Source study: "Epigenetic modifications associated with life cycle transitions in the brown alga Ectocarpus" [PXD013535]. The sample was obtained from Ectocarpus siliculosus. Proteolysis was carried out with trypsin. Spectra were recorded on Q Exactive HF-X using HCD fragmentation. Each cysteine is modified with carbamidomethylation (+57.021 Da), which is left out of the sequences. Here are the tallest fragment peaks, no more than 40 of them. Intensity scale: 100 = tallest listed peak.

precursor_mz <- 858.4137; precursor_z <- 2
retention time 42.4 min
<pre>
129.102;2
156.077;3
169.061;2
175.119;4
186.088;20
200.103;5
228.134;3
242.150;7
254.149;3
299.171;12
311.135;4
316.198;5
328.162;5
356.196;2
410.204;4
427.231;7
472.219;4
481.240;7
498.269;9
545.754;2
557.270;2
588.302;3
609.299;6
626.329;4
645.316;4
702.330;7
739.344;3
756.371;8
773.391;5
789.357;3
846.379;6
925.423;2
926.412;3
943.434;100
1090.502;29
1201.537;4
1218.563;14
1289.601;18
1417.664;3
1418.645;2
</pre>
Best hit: ANLQAQFPGSGGGGGGGGAR (very high, 99%)
Precursor error: -0.4 ppm
Intensity explained: 91%
Bonds covered: 10 of 19
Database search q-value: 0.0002
From protein: Uncharacterized protein (Esi_0176_0004, D8LGP9)
Residues: 706-725
Protein's organism: Ectocarpus siliculosus
Fragment matches: 175.119 [y1], 702.330 [y10], 789.357 [y11], 846.379 [y12], 943.434 [y13], 472.219 [y13²⁺], 1090.502 [y14], 545.754 [y14²⁺], 1218.563 [y15], 1289.601 [y16], 1417.664 [y17], 186.088 [b2], 299.171 [b3], 427.231 [b4], 498.269 [b5], 626.329 [b6], 773.391 [b7], 925.423 [y13-H2O], 926.412 [y13-NH3], 1201.537 [y15-NH3], 169.061 [b2-NH3], 410.204 [b4-NH3], 481.240 [b5-NH3], 609.299 [b6-NH3], 756.371 [b7-NH3], 200.103 [int QA], 228.134 [int NL], 242.150 [int LQ], 328.162 [int QAQ], 356.196 [int NLQ]